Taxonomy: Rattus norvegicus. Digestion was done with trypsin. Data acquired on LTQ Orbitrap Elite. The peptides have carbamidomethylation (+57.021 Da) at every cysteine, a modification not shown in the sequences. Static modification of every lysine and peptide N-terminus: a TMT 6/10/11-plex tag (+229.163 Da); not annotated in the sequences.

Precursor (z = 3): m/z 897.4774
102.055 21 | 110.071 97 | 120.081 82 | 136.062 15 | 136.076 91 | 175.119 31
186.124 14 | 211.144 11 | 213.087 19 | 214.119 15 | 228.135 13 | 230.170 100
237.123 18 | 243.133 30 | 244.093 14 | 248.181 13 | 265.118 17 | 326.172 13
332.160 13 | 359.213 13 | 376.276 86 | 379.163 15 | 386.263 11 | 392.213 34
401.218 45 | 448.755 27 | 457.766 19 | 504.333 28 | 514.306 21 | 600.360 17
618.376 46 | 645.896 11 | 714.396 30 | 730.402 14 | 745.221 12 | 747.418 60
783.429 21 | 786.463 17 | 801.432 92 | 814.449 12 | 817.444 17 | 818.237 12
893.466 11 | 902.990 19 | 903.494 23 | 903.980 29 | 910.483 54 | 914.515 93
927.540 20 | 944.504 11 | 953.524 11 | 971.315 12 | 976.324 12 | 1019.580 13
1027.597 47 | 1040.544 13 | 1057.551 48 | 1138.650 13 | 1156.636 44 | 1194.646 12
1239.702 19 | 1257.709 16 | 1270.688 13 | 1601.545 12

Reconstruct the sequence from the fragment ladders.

From precursor m/z 897.4774 and charge 3+, the neutral mass comes to 2689.410 Da.

Take water plus a proton (19.018) as the start and read the y series from the C-terminus:
y1 376.276: +357.258 = K(+229.16)
y2 504.333: +128.057 = Q
y3 618.376: +114.043 = N
y4 747.418: +129.042 = E
y5 910.483: +163.065 = Y
y6 1057.551: +147.068 = F
Last y ion to whole peptide (MH+): 1632.87 = a gap, left open

b ions: N-terminus first, starting mass one proton (1.007):
b1 359.213: +358.206 = E with the terminal +229.16
b3 600.360: +241.147 = a gap that may be L/I + Q (this step gives no order)
b4 714.396: +114.036 = N
b5 801.432: +87.036 = S
b6 914.515: +113.083 = L/I
b7 1027.597: +113.082 = L/I
b8 1156.636: +129.039 = E

The complement of y 1057.551 lies 477.24 from b 1156.636: a gap, left open

Result: E[gap 241.147]NSLLE[gap 477.24]FYENQK, incomplete where a mass is shown. Any L could be I.

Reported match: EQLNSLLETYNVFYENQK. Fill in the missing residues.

QL accounts for the 241.147 gap (calc. 241.143).
TYNV accounts for the 477.24 gap (calc. 477.222).
Total: 2689.400 Da calculated, 2689.410 Da from the precursor.

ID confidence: near certain, 99%
Explained peaks: immonium E = 102.06, immonium F = 120.08, immonium Y = 136.08, internal NV-CO = 186.12, internal NV = 214.12, internal LN = 228.14, whole tag = 230.17, internal TY-CO = 237.12, internal LE = 243.13, internal EN = 244.09, internal TY = 265.12, b1 = 359.21, y1 = 376.28, internal TYN = 379.16, y2 = 504.33, b3 = 600.36, y3 = 618.38, b4 = 714.40, y4 = 747.42, b5 = 801.43, y5-NH3 = 893.47, y5 = 910.48, b6 = 914.52, b7 = 1027.60, y6 = 1057.55, b8 = 1156.64